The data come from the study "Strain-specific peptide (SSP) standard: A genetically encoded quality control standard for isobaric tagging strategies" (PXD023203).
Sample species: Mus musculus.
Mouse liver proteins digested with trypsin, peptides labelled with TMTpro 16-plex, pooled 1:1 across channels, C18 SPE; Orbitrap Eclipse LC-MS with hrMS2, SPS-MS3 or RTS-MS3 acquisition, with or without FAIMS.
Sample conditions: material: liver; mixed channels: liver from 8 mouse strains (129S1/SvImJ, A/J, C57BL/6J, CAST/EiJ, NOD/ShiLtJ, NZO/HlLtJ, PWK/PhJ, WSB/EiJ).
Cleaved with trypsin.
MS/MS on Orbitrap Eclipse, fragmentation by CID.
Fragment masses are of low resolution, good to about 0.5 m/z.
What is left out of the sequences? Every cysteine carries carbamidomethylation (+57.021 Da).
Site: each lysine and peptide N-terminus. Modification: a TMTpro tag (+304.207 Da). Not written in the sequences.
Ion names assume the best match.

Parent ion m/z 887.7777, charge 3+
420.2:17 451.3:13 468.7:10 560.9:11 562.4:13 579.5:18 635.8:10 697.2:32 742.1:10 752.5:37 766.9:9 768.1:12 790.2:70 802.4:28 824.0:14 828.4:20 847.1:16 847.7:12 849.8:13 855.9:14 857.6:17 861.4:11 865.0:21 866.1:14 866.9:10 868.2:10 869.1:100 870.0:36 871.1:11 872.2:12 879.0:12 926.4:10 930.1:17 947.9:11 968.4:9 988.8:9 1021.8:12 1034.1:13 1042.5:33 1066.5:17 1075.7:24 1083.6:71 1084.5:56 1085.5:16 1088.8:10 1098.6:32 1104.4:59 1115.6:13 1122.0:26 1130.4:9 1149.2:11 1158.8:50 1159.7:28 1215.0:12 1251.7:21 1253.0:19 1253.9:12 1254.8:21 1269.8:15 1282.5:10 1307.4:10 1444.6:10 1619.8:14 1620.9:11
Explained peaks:
451.3: y1 +K
579.5: y2 +Q
857.6: y4 +YD
1083.6: y6 +PE
1269.8: y7 +W
752.5: y9^2 +PH
802.4: b5
1158.8: b9
697.2: b11^2 +PH
790.2: b12^2 +W
1042.5: b16^2
1251.7: y7-H2O
562.4: a3 or y2-NH3
1084.5: y6 13C
1159.7: b9 13C
Putative IDs: {"NGNPN[+0.9840]GEGLPHWPEYDQK": "50%", "N[+0.9840]GNPNGEGLPHWPEYDQK": "35%", "NGN[+0.9840]PNGEGLPHWPEYDQK": "5%"}
Species: Mus musculus